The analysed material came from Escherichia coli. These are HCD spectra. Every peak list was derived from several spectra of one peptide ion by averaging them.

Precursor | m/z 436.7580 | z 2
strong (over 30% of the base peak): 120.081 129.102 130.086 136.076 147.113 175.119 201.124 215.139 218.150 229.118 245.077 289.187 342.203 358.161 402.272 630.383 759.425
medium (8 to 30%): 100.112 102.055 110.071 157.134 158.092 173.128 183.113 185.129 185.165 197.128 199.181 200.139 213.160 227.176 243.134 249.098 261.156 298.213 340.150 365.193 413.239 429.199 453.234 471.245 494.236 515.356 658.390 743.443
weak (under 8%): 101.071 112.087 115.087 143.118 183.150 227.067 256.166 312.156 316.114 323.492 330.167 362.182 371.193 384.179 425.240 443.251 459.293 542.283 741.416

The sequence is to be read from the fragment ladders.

Precursor m/z = 436.7580, charge = 2+, neutral mass = 871.501 Da.

The y series is read from the C-terminus and starts from water plus a proton (19.018):
y1 147.113: +128.095 = K
y2 218.150: +71.037 = A
y3 289.187: +71.037 = A
y4 402.272: +113.085 = L/I
y5 515.356: +113.084 = L/I
y6 630.383: +115.027 = D
y7 759.425: +129.042 = E
MH+ - last y ion: 113.08 = L/I

b series, read from the N-terminus, beginning at a proton (1.007):
b2 243.134: +242.127 = a mass that would fit E + L/I, or K + N
b3 358.161: +115.027 = D
b4 471.245: +113.084 = L/I

matched_peptide = LEDLLAAK; calculated_mass = 871.501 Da. Note that the steps do not separate L from I.

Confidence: 99%
Fragment matches: 102.055 [Imm-E]; 129.102 [y1-H2O]; 130.086 [y1-NH3]; 147.113 [y1]; 157.134 [LA-CO internal]; 185.129 [LA internal]; 199.181 [LL-CO internal]; 200.139 [y2-H2O]; 201.124 [y2-NH3]; 215.139 [a2]; 218.150 [y2]; 227.067 [ED-H2O internal]; 227.176 [LL internal]; 229.118 [DL internal]; 243.134 [b2]; 245.077 [ED internal]; 256.166 [LAA internal]; 289.187 [y3]; 298.213 [LLA internal]; 330.167 [a3]; 340.150 [b3-H2O]; 342.203 [DLL internal]; 358.161 [b3]; 402.272 [y4]; 413.239 [DLLA internal]; 443.251 [a4]; 453.234 [b4-H2O]; 471.245 [b4]; 515.356 [y5]; 630.383 [y6]; 741.416 [y7-H2O]; 759.425 [y7]